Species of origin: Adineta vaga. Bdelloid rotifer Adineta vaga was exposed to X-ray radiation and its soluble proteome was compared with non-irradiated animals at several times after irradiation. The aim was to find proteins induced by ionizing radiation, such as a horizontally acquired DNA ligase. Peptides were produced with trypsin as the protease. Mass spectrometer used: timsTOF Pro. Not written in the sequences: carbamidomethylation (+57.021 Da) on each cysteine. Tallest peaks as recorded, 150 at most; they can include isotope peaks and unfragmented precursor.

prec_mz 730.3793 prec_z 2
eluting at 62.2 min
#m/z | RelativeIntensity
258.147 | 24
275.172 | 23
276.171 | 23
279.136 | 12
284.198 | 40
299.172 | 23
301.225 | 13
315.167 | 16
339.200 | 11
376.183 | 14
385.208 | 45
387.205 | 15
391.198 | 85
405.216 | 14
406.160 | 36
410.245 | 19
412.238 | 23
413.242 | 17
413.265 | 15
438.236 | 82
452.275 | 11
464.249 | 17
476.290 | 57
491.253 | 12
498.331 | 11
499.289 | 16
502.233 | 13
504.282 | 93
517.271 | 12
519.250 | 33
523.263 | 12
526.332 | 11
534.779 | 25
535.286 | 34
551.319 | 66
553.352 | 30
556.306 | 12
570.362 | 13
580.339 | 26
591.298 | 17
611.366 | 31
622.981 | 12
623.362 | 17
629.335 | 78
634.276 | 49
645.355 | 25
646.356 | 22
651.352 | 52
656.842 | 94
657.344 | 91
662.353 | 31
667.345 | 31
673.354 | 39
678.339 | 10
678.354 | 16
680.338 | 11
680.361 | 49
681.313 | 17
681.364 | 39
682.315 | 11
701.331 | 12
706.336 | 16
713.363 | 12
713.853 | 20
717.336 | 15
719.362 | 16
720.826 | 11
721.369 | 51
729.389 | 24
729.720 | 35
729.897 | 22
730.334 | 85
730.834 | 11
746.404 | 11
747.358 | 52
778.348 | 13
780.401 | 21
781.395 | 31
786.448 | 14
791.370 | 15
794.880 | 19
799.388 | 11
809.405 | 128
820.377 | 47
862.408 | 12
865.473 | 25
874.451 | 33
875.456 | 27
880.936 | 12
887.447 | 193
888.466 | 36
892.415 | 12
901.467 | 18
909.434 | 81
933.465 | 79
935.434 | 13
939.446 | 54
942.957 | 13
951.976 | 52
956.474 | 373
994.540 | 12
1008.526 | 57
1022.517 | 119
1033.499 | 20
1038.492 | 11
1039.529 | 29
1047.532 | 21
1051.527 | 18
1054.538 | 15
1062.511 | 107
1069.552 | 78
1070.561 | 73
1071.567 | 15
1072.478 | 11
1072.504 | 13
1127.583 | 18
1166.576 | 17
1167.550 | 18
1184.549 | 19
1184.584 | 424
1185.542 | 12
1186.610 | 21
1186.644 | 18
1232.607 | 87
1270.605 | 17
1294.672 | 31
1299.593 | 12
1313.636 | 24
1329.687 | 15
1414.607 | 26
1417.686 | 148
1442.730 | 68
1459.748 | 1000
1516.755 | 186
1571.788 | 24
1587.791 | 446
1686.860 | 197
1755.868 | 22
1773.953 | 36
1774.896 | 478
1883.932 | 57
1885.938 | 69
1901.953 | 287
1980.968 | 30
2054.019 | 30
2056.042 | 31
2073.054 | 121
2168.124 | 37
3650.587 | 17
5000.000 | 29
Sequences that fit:
1. FKDIFEEIYQK: very high
Chemical formula: C70H102N14O20
Calculated monoisotopic mass: 1458.7395 Da
Intensity explained: 29%
Stretches of unproven order: none
Marked peaks: 275.17 y2, 438.24 y3, 551.32 y4, 680.36 y5, 809.41 y6, 956.47 y7, 1069.55 y8, 535.29 y8++, 1184.58 y9, 656.84 y10++, 276.17 b2, 391.20 b3, 504.28 b4, 651.35 b5, 780.40 b6, 909.43 b7, 1022.52 b8, 1313.64 b10, 258.15 y2-NH3, 662.35 y5-H2O, 939.45 y7-NH3, 1166.58 y9-H2O, 1294.67 y10-H2O, 892.42 b7-NH3, 476.29 a4, 721.37 parent-H2O++, 405.22 int(IYQ), 406.16 int(FEE), 657.34 y10++ isotope, 681.36 y5 isotope, 1070.56 y8 isotope, 1071.57 y8 2nd isotope
Likely interfering peptide: LGLQSVAVFSDADRDSLHVR (3+, m/z 729.05): 284.20 b3, 499.29 b5, 611.37 y5, 1417.69 y12, 1459.75 b14, 1516.76 y13, 1587.79 y14, 1686.86 y15, 1774.90 b17, 1901.95 y17